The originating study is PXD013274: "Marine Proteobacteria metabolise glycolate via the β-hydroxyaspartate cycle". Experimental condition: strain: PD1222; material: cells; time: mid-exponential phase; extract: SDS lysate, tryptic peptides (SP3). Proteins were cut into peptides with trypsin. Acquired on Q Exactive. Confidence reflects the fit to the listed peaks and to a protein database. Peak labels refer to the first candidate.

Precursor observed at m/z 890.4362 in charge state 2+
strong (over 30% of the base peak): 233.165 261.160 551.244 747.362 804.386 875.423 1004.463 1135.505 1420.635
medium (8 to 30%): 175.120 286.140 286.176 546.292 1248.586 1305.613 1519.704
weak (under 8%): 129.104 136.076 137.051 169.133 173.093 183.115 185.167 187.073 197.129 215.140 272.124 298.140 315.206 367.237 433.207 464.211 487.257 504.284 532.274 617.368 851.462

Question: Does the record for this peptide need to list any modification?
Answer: None.

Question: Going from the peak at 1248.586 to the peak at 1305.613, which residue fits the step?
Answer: With a residue mass of 57.021, glycine (G) matches the gap of 57.027.

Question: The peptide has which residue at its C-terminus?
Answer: Arginine, written R.

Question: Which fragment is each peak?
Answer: 175.120 = y1, 464.211 = y4, 551.244 = y5, 747.362 = y7, 804.386 = y8, 875.423 = y9, 1004.463 = y10, 1135.505 = y11, 1248.586 = y12, 1305.613 = y13, 1420.635 = y14, 1519.704 = y15, 261.160 = b2, 532.274 = b5, 233.165 = a2, 504.284 = a5, 169.133 = internal PV-CO, 197.129 = internal PV, 272.124 = internal VDG, 286.140 = internal DGL

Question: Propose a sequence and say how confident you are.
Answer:
- LFVDGLMEAGPVSSSDR, probability 99%